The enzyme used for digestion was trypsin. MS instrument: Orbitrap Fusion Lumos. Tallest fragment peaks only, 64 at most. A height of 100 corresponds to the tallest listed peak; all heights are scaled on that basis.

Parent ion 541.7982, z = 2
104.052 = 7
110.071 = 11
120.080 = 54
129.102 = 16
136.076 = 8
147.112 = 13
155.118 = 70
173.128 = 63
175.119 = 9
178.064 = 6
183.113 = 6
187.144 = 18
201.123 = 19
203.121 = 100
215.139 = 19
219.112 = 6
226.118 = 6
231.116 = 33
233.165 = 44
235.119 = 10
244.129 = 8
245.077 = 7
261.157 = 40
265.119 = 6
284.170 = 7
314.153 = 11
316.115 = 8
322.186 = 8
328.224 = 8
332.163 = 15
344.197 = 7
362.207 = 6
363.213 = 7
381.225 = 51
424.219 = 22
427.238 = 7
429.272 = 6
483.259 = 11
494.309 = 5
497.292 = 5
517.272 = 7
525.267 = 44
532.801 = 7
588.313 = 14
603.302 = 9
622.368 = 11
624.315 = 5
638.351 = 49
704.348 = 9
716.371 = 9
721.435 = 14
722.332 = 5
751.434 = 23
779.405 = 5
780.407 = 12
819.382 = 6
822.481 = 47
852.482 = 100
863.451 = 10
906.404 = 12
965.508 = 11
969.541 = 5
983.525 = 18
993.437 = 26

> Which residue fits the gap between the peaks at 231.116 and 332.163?
Subtraction gives 101.047, which matches the residue mass of threonine (T) (101.048).

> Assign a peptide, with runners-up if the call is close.
1) VMTLITYNK (99%)

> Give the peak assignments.
ion	m/z
imm M	104.052
y1-H2O	129.102
imm Y	136.076
y1	147.112
internal TL-CO	187.144
a2	203.121
internal TL	215.139
b2	231.116
y2-NH3	244.129
y2	261.157
internal TY	265.119
b3-H2O	314.153
internal TLI	328.224
b3	332.163
y3	424.219
b4-H2O	427.238
internal TLIT	429.272
y8-H2O++	483.259
y4	525.267
y5	638.351
y6	751.434
y7	852.482
y8-H2O	965.508
y8	983.525
Likely also present: LFTVQIPHK (2+, m/z 541.82): y2 284.170, b3 362.207, y3 381.225, y4 494.309, y5 622.368, y6 721.435, y7 822.481